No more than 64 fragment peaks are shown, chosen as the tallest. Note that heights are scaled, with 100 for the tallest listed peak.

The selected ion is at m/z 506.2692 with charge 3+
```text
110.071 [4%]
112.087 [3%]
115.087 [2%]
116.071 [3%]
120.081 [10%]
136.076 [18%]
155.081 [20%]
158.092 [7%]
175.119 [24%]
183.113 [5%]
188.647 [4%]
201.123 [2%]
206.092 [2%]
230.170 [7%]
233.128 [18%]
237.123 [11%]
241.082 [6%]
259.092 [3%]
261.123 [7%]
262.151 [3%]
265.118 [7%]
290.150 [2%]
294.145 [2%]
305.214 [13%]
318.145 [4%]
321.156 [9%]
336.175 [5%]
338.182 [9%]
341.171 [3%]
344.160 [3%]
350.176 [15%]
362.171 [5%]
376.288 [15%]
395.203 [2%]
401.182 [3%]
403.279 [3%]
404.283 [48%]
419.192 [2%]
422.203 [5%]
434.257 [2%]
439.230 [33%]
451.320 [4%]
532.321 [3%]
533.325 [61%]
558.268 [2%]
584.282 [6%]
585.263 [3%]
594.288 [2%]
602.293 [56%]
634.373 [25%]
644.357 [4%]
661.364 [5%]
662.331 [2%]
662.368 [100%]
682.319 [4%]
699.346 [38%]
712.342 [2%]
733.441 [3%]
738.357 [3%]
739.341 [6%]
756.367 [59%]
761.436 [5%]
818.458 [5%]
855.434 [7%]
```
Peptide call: [TMTpro]-VEEVGPYTYR
Posterior probability: 99%
Lower-ranked matches: none close
Modifications: a TMTpro tag on the N-terminus; Elemental formula: C63[13C]7H106N14[15N]2O21; Monoisotopic mass: 1515.7894 Da; Intensity explained: 89%; Backbone bonds with an ion: 9 of 9; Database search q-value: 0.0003; Precursor neutral mass: 1515.786 Da
Peak annotations:
```text
110.071 [4%] = ?
112.087 [3%] = imm. R-NH3
115.087 [2%] = ?
116.071 [3%] = ?
120.081 [10%] = ?
136.076 [18%] = imm. Y
155.081 [20%] = int. GP
158.092 [7%] = y(1)-NH3
175.119 [24%] = y(1)
183.113 [5%] = ?
188.647 [4%] = ?
201.123 [2%] = ?
206.092 [2%] = ?
230.170 [7%] = ?
233.128 [18%] = int. PY-CO
237.123 [11%] = int. YT-CO
241.082 [6%] = int. EE-H2O
259.092 [3%] = int. EE
261.123 [7%] = int. PY
262.151 [3%] = ?
265.118 [7%] = int. YT
290.150 [2%] = ?
294.145 [2%] = ?
305.214 [13%] = cleaved tag
318.145 [4%] = int. GPY
321.156 [9%] = y(2)-NH3
336.175 [5%] = ?
338.182 [9%] = y(2)
341.171 [3%] = y(5)-H2O^2
344.160 [3%] = int. PYT-H2O
350.176 [15%] = y(5)^2
362.171 [5%] = int. PYT
376.288 [15%] = a(1)
395.203 [2%] = ?
401.182 [3%] = ?
403.279 [3%] = ?
404.283 [48%] = b(1)
419.192 [2%] = int. GPYT
422.203 [5%] = y(3)-NH3
434.257 [2%] = ?
439.230 [33%] = y(3)
451.320 [4%] = ?
532.321 [3%] = ?
533.325 [61%] = b(2)
558.268 [2%] = ?
584.282 [6%] = y(4)-H2O
585.263 [3%] = y(4)-NH3
594.288 [2%] = ?
602.293 [56%] = y(4)
634.373 [25%] = a(3)
644.357 [4%] = b(3)-H2O
661.364 [5%] = ?
662.331 [2%] = ?
662.368 [100%] = b(3)
682.319 [4%] = y(5)-NH3
699.346 [38%] = y(5)
712.342 [2%] = ?
733.441 [3%] = a(4)
738.357 [3%] = y(6)-H2O
739.341 [6%] = y(6)-NH3
756.367 [59%] = y(6)
761.436 [5%] = b(4)
818.458 [5%] = b(5)
855.434 [7%] = y(7)
```

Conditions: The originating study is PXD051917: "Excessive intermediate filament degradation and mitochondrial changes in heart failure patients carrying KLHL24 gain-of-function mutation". Organism: Homo sapiens. The peptides result from digestion with trypsin. Run on Orbitrap Exploris 480, fragmented with HCD.